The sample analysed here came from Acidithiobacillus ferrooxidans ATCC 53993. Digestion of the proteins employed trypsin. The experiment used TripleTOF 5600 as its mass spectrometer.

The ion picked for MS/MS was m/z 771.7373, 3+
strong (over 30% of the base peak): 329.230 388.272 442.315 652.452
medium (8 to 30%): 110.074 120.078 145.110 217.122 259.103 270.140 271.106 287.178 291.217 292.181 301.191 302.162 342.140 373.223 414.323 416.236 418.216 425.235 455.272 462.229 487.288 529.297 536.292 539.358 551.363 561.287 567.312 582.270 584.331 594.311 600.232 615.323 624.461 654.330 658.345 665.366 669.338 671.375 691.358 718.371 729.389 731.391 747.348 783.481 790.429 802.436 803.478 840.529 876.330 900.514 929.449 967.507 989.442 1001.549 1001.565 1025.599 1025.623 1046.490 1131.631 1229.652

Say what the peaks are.
Imm-H 110.07
Imm-F 120.08
intact tag 145.11
y(2) 271.11
b(2) 329.23
y(3) 342.14
a(3) 414.32
b(3) 442.32
internal-LPLM 455.27
b(4) 539.36
y(5) 600.23
a(5) 624.46
b(5) 652.45
b(6) 783.48
b(7) 840.53
y(7) 876.33
b(9) 1025.60

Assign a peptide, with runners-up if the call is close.
* [iTRAQ4plex]-ALLPLMGQGLEGLEFEEAHD (90%)

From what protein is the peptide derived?
tRNA 2-thiocytidine(32) synthetase TtcA (DN052_01325, A0A2W1K791), residues 237 to 256.

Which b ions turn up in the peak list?
b2, b3, b4, b5, b6, b7 and b9.